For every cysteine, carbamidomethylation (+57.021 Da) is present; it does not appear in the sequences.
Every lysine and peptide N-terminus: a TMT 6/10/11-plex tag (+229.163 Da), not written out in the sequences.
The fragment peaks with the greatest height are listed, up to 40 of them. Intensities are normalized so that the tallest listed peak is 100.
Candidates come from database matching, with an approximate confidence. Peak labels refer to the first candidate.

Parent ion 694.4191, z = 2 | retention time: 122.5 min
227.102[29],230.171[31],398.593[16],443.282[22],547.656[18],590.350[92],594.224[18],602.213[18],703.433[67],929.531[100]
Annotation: 227.102 [int PE], 230.171 [cleaved tag], 443.282 [b(2)], 590.350 [b(3)], 703.433 [b(4)], 929.531 [b(6)]
Suggested sequence: VNFLPEIITL
Confidence: 0.85
Runners-up: another sequence or form, probability 0.15
Molecular formula: C64[13C]4H111N12[15N]O17 | Theoretical neutral mass: 1386.8325 Da | Precursor error: -6.4 ppm | Share of listed intensity explained: 83% | Bond coverage: 4 of 9 | Organism: Danio rerio | Precursor neutral mass: 1386.824 Da | Order taken from the database: V1-N2, P5-E6, I7-L10

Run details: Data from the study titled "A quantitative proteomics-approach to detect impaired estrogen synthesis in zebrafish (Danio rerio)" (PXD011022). The sample analysed here came from Danio rerio. Tissue homogenized in urea/thiourea/CHAPS/TEAB; TCEP reduction, iodoacetamide alkylation, overnight trypsin digestion; TMT-6plex labelling and pooling; nanoLC gradient 5–95% acetonitrile, data-dependent acquisition on Q Exactive. Experimental condition: material: liver; time: 21 days exposure. For digestion, trypsin was used. The peptides were measured on Q Exactive.